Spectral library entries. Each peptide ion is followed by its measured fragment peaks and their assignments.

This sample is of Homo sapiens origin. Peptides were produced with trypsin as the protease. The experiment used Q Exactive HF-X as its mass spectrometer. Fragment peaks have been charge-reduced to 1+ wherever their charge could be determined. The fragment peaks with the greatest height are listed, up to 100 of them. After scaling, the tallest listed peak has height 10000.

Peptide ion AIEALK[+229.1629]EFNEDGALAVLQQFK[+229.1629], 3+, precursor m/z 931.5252
m/z = 101.071 height = 1086 id = Q immonium
m/z = 110.071 height = 1550
m/z = 120.081 height = 2407 id = F immonium
m/z = 132.081 height = 729
m/z = 133.043 height = 493
m/z = 136.076 height = 1595
m/z = 138.055 height = 702
m/z = 157.133 height = 1549 id = a2
m/z = 159.092 height = 6045
m/z = 170.060 height = 443
m/z = 171.113 height = 462
m/z = 173.128 height = 1168
m/z = 173.149 height = 410
m/z = 175.119 height = 643
m/z = 183.113 height = 391
m/z = 183.149 height = 509
m/z = 185.092 height = 440
m/z = 185.128 height = 1320 id = b2
m/z = 187.071 height = 404
m/z = 188.159 height = 472
m/z = 195.076 height = 400
m/z = 201.123 height = 1378
m/z = 204.087 height = 450
m/z = 213.087 height = 1974
m/z = 227.103 height = 390
m/z = 230.170 height = 8281 id = cleaved tag
m/z = 240.098 height = 518
m/z = 241.082 height = 381
m/z = 242.150 height = 969 id = int(GAL)
m/z = 244.093 height = 838 id = int(DGA)
m/z = 248.181 height = 483
m/z = 258.108 height = 812
m/z = 260.139 height = 629
m/z = 284.125 height = 1180
m/z = 288.135 height = 735
m/z = 298.119 height = 646
m/z = 314.171 height = 542 id = b3
m/z = 315.145 height = 396
m/z = 330.166 height = 499
m/z = 343.254 height = 465
m/z = 361.210 height = 1896
m/z = 376.276 height = 10000 id = y1
m/z = 385.208 height = 683 id = b4
m/z = 386.260 height = 385
m/z = 436.756 height = 611
m/z = 456.338 height = 494
m/z = 473.329 height = 572
m/z = 474.295 height = 1672
m/z = 489.359 height = 2773
m/z = 523.344 height = 4175 id = y2
m/z = 524.274 height = 550
m/z = 542.385 height = 396 id = int(ALK[+229.1629])
m/z = 576.393 height = 1838
m/z = 587.310 height = 478
m/z = 587.379 height = 2321
m/z = 633.414 height = 5776
m/z = 634.375 height = 690 id = y3-NH3
m/z = 651.403 height = 2688 id = y3
m/z = 653.345 height = 534
m/z = 658.416 height = 1731
m/z = 671.342 height = 649
m/z = 671.430 height = 724 id = int(EALK[+229.1629])
m/z = 744.443 height = 685
m/z = 762.457 height = 4197
m/z = 773.443 height = 3438
m/z = 779.461 height = 2537 id = y4
m/z = 820.511 height = 393
m/z = 855.548 height = 873 id = b6
m/z = 872.504 height = 418
m/z = 873.487 height = 1409
m/z = 889.459 height = 495
m/z = 890.519 height = 1376
m/z = 892.546 height = 3369 id = y5
m/z = 901.500 height = 1515
m/z = 958.522 height = 1166
m/z = 984.590 height = 746 id = b7
m/z = 991.612 height = 1693 id = y6
m/z = 1060.499 height = 1649
m/z = 1062.648 height = 1178 id = y7
m/z = 1076.591 height = 590
m/z = 1088.075 height = 843
m/z = 1173.606 height = 714
m/z = 1191.643 height = 468
m/z = 1433.714 height = 510
m/z = 1617.820 height = 405 id = b13
m/z = 1698.926 height = 412
m/z = 1716.953 height = 2120
m/z = 1845.999 height = 964
m/z = 1947.037 height = 840
m/z = 1975.036 height = 6851
m/z = 2011.057 height = 1255
m/z = 2046.112 height = 739
m/z = 2074.104 height = 5396
m/z = 2172.169 height = 3979
m/z = 2230.209 height = 974
m/z = 2256.209 height = 2935
m/z = 2274.222 height = 1691
m/z = 2355.270 height = 1156
m/z = 2502.324 height = 911
m/z = 2771.443 height = 504
Probability: 99%

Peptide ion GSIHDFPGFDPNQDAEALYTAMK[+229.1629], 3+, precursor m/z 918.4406
m/z = 110.071 height = 2445 id = H immonium
m/z = 120.081 height = 1544 id = F immonium
m/z = 136.076 height = 2836 id = Y immonium
m/z = 155.082 height = 492
m/z = 158.092 height = 502
m/z = 175.119 height = 1533
m/z = 185.092 height = 458
m/z = 187.071 height = 541
m/z = 201.087 height = 1168
m/z = 212.103 height = 2701
m/z = 213.957 height = 1718
m/z = 213.966 height = 513
m/z = 226.082 height = 484
m/z = 229.130 height = 906
m/z = 230.170 height = 8086 id = cleaved tag
m/z = 247.108 height = 533
m/z = 249.160 height = 460
m/z = 253.093 height = 1787
m/z = 265.118 height = 498
m/z = 272.124 height = 629 id = int(AEA)
m/z = 302.150 height = 511 id = int(FPG)
m/z = 315.130 height = 460 id = int(QDA)
m/z = 340.161 height = 2449 id = int(PNQ)
m/z = 344.213 height = 1855
m/z = 351.239 height = 622
m/z = 358.136 height = 706 id = int(NQD)
m/z = 360.199 height = 3350
m/z = 366.177 height = 766 id = int(IHD)
m/z = 367.208 height = 497 id = a4
m/z = 376.276 height = 8964 id = y1
m/z = 393.784 height = 517
m/z = 395.204 height = 934 id = b4
m/z = 400.162 height = 693 id = int(HDF)
m/z = 417.176 height = 3486 id = int(DFPG)
m/z = 438.162 height = 1291
m/z = 455.189 height = 3779 id = int(DPNQ)
m/z = 457.296 height = 458
m/z = 475.226 height = 817
m/z = 507.316 height = 8656 id = y2
m/z = 509.200 height = 595
m/z = 510.231 height = 3618 id = b5
m/z = 526.226 height = 490 id = int(PNQDA)
m/z = 536.369 height = 733
m/z = 564.246 height = 673
m/z = 570.216 height = 568
m/z = 575.373 height = 1292
m/z = 578.353 height = 7908 id = y3
m/z = 578.876 height = 455
m/z = 588.310 height = 862
m/z = 629.303 height = 1821 id = a6
m/z = 639.290 height = 765 id = b6-H2O
m/z = 641.418 height = 1079
m/z = 657.300 height = 4808 id = b6
m/z = 673.373 height = 1037
m/z = 679.401 height = 10000 id = y4
m/z = 716.369 height = 1684
m/z = 739.439 height = 630
m/z = 747.416 height = 500
m/z = 811.373 height = 603 id = b8
m/z = 814.555 height = 2339
m/z = 816.330 height = 872
m/z = 829.453 height = 2881
m/z = 842.464 height = 9520 id = y5
m/z = 909.998 height = 584
m/z = 927.639 height = 2865
m/z = 942.538 height = 4444
m/z = 955.548 height = 2975 id = y6
m/z = 958.441 height = 916 id = b9
m/z = 1009.672 height = 670
m/z = 1026.586 height = 2164 id = y7
m/z = 1028.688 height = 3899
m/z = 1041.603 height = 1336
m/z = 1049.572 height = 637
m/z = 1055.456 height = 523 id = b10-H2O
m/z = 1073.470 height = 4667 id = b10
m/z = 1099.725 height = 3608
m/z = 1138.617 height = 494
m/z = 1155.641 height = 2545
m/z = 1172.778 height = 1221
m/z = 1182.761 height = 2214
m/z = 1200.773 height = 6824
m/z = 1226.676 height = 1390 id = y9
m/z = 1284.561 height = 507 id = b12
m/z = 1299.840 height = 1700
m/z = 1340.732 height = 1608
m/z = 1414.867 height = 7407
m/z = 1455.751 height = 1446
m/z = 1474.946 height = 466
m/z = 1528.911 height = 4060
m/z = 1581.929 height = 759
m/z = 1599.950 height = 3326
m/z = 1677.890 height = 1479
m/z = 1695.968 height = 2087
m/z = 1713.991 height = 3961
m/z = 1813.060 height = 1400
m/z = 1836.015 height = 7929
m/z = 2276.234 height = 2567
m/z = 2595.455 height = 763
m/z = 2736.570 height = 891
m/z = 2753.577 height = 879
Probability: 99%